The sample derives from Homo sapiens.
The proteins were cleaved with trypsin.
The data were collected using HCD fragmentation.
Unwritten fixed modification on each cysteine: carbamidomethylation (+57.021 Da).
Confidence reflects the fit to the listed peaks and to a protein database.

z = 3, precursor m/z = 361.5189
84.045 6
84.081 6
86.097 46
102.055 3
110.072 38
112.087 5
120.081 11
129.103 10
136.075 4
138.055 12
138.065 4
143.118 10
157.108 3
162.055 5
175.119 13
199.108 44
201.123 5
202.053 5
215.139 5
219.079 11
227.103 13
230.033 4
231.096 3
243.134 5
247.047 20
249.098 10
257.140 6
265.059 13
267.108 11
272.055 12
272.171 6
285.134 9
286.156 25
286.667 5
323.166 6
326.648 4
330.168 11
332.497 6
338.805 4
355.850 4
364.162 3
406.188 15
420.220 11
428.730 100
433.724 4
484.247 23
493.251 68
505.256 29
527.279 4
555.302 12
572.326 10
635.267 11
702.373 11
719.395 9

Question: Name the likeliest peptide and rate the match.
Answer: PEHFSGRPR (almost certain, 99%)

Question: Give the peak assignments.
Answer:
immonium E-H2O: 84.045
immonium E: 102.055
immonium H: 110.072
immonium R-NH3: 112.087
immonium F: 120.081
y1-H2O: 157.108
y1: 175.119
a2: 199.108
b2: 227.103
EH-H2O internal: 249.098
HF-CO internal: 257.140
EH internal: 267.108
y2: 272.171
HF internal: 285.134
y7^3: 286.156
y5^2: 286.667
b3: 364.162
y7-NH3^2: 420.220
y7^2: 428.730
y8-H2O^2: 484.247
y8^2: 493.251
y5-NH3: 555.302
y5: 572.326
y6-NH3: 702.373
y6: 719.395